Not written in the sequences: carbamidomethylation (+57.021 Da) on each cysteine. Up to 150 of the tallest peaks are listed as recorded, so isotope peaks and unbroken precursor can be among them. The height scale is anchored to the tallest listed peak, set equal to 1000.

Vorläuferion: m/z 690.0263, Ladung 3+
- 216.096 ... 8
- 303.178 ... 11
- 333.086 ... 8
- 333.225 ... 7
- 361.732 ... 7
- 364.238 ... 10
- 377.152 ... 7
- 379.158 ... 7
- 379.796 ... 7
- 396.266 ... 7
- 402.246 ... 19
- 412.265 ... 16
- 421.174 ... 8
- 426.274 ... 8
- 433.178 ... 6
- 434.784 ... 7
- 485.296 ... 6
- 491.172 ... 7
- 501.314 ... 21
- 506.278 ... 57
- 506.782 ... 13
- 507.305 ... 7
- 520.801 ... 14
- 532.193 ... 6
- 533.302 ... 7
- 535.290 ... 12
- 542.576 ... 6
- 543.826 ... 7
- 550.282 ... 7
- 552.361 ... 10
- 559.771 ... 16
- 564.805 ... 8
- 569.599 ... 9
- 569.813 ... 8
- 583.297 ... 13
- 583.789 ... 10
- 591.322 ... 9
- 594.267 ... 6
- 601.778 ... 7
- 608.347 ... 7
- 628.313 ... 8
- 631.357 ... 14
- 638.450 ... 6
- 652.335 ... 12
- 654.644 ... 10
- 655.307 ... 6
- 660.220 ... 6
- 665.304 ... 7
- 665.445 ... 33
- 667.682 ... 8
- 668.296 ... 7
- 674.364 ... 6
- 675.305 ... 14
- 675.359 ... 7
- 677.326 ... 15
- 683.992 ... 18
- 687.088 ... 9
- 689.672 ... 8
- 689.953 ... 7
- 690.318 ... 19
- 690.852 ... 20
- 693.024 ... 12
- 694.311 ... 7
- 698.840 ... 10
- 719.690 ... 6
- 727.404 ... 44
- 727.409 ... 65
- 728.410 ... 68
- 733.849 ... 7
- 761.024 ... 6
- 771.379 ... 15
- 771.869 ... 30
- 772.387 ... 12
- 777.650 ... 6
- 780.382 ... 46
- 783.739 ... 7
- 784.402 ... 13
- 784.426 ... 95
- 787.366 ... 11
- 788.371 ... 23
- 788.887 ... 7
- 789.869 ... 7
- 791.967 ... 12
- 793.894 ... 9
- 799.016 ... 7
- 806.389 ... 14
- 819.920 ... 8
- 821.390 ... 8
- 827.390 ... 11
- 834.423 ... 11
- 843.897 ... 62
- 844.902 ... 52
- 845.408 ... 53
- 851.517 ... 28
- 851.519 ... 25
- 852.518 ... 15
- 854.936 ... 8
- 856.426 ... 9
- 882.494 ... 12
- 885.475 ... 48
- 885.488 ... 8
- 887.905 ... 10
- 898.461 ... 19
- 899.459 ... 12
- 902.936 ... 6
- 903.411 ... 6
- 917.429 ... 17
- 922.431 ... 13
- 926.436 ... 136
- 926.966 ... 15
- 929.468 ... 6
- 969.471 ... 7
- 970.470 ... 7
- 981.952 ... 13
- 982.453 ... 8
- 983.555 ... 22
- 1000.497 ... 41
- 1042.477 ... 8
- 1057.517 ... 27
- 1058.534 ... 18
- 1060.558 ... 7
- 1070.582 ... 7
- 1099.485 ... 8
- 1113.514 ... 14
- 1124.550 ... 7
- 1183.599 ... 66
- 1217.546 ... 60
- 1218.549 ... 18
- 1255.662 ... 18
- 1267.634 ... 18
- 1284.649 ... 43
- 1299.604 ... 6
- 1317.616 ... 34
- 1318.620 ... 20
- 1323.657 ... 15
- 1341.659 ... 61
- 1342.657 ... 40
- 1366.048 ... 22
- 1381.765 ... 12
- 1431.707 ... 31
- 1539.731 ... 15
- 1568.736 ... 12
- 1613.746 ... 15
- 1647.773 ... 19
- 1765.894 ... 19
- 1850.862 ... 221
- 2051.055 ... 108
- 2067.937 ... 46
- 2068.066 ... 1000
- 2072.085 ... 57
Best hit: LGRKPLWCGDTGPEVVQR - confident
PTMs: only the fixed ones
Formula: C90H146N28O26S
Backbone bonds with an ion: 13 of 17
Protein: GTP cyclohydrolase 1 type 2 homolog (ybgI, P0AFP8)
Residues the ladder does not order: G2-K4, P13-E14, Q17-R18
Annotated peaks: y_2 303.18; y_3 402.25; y_4 501.31; y_6 727.41; y_7 784.43; y_8 885.48; y_9 1000.50; y_10 1057.52; y_11 1217.55; y_14 1613.75; y_17^3 652.34; b_5 552.36; b_6 665.45; b_6^2 333.23; b_7 851.52; b_8^2 506.28; b_10 1183.60; b_11 1284.65; b_12 1341.66; b_14^2 784.40; b_16 1765.89; y_17-17^2 969.47; b_10-18^2 583.30; b_10-17^2 583.79; b_11-17 1267.63; b_12-18 1323.66; precursor 2068.07; internal CGD 333.09; b_8^2 M+1 506.78; b_7 M+1 852.52; y_11 M+1 1218.55; b_12 M+1 1342.66

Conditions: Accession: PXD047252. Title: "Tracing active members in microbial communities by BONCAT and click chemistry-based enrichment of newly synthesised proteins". Species listed for the study: Saccharomyces cerevisiae and Escherichia coli str. K-12 substr. W3110. Sample details: extract: newly synthesised protein eluate (amino acid-blocked streptavidin beads). The peptides come from proteins digested with trypsin. Mass spectrometer: Bruker Daltonics timsTOF series.